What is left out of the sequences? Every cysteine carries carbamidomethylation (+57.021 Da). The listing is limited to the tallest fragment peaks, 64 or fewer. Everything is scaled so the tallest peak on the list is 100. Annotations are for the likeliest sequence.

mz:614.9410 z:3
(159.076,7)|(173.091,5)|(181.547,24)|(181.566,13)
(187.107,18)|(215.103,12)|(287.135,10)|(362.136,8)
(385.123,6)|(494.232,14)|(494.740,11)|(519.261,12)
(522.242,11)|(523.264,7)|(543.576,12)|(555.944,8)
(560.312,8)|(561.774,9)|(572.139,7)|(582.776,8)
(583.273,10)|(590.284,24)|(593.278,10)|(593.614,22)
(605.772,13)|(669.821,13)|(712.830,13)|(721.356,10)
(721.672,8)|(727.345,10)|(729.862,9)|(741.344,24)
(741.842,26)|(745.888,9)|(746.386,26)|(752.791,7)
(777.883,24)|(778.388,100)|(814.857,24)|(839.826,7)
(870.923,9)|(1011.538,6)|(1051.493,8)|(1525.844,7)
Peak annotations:
  187.107 a_2
  215.103 b_2
  287.135 internal-SAGA
  362.136 b_3
  543.576 y_16^3+
  561.774 y_10^2+
  590.284 y_11^2+
  712.830 y_14^2+
  741.344 y_15^2+
  741.842 y_15^2+ iso1
  814.857 y_16^2+
  1051.493 y_9
Peptide call: DVM[+15.9949]GSSAGAGSGEFHVYR
P(correct): 0.90
Backbone bonds with an ion: 6 of 17
Observed mass: 1841.801 Da

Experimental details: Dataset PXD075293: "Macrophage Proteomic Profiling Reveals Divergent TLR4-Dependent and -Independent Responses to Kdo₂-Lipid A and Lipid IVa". The sample comes from Mus musculus. The sample: strain: immortalized bone-marrow-derived macrophages (iBMDM); material: cells; genotype: AOAH knockout; treatment: Pam3CSK4 priming then transfected Kdo2-lipid A (double stimulation); time: 6 h priming then 24 h transfection. The enzyme used for digestion was trypsin. Instrument used: LTQ Orbitrap Elite. Fragmentation used: HCD.